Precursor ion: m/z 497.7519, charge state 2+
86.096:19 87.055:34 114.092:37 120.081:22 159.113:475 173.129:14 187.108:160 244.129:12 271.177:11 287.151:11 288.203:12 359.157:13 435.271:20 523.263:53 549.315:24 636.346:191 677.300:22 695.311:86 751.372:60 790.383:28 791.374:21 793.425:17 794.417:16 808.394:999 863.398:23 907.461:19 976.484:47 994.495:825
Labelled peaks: y2 +RL = 288.203, y3 +F = 435.271, y4 +N = 549.315, y5 +S = 636.346, y6 +D = 751.372, y7 +G = 808.394, y8 +V = 907.461, b2 +SV = 187.108, b3 +G = 244.129, b4 +D = 359.157, b8 = 863.398, y1-H2O = 114.092, y2-NH3 = 271.177, y7-H2O = 790.383, y7-NH3 = 791.374, a2 = 159.113, prec = 994.495, Imm-L/I = 86.096, Imm-N = 87.055, Imm-F = 120.081
Call: SVGDSNFRL [99%]
Mods: none
Monoisotopic mass: 993.4880 Da
Intensity explained: 92%
Source protein: Cochlin (COCH, O43405)
Location: 377-385
Protein's organism: Homo sapiens

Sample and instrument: The biological source of the sample is Homo sapiens. The sample: run type: fraction series; strain: SK-N-MC expressing HLA-A*02:01; material: cells; health: Ewing sarcoma; treatment: untreated; extract: HLA class I peptides (bb7.2 immunoprecipitation); fraction: 10. No protease digestion was performed before the peptides were measured. Instrument of acquisition: Orbitrap Fusion.